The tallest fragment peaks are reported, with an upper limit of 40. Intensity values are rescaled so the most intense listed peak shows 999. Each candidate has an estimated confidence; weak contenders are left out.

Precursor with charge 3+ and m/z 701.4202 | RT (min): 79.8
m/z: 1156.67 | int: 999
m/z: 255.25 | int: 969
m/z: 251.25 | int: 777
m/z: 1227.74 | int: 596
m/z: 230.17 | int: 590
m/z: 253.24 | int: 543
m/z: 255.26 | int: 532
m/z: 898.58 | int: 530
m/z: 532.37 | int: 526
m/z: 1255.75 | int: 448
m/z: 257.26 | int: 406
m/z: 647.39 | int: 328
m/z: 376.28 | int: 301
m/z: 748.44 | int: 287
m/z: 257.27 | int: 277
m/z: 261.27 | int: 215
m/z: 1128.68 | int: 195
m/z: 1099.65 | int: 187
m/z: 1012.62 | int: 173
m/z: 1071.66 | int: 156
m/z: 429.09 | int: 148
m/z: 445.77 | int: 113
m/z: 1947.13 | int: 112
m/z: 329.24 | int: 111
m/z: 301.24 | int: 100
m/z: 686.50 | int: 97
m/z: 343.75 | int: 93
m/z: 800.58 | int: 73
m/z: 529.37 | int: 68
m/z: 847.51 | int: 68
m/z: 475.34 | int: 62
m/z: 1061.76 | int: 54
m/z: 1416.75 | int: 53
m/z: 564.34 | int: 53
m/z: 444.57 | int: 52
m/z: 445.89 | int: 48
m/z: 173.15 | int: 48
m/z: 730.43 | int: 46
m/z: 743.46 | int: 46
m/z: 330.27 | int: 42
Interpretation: (tmt)-VK(tmt)PDNSGVVTDGVK(tmt) (near certain)
Mods: a TMT 6/10/11-plex tag on the N-terminus, a TMT 6/10/11-plex tag on K2 and a TMT 6/10/11-plex tag on K14
Molecular formula: C84[13C]12H163N20[15N]3O28
Calculated mass: 2101.2352 Da
Mass error: +1.7 ppm
Bond coverage: 12 of 13
Source protein: Electron transfer flavoprotein subunit beta (A0A3Q2DAM2)
Protein positions: 21-34
Order taken from the database: P3-D4
Fragment ions:
y1 +K(tmt)	376.28
y2 +V	475.34
y3 +G	532.37
y4 +D	647.39
y5 +T	748.44
y6 +V	847.51
y12	1416.75
b1 +(tmt)-V	329.24
b2 +K(tmt)	686.50
b2++	343.75
b4 +PD	898.58
b5 +N	1012.62
b6 +S	1099.65
b7 +G	1156.67
b8 +V	1255.75
y5-H2O	730.43
a1	301.24
a6	1071.66
a7	1128.68
a8	1227.74
cleaved tag	230.17

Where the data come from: The sample was taken from Cyprinodon variegatus. Proteins were subjected to digestion with trypsin. Recorded on LTQ Orbitrap Elite.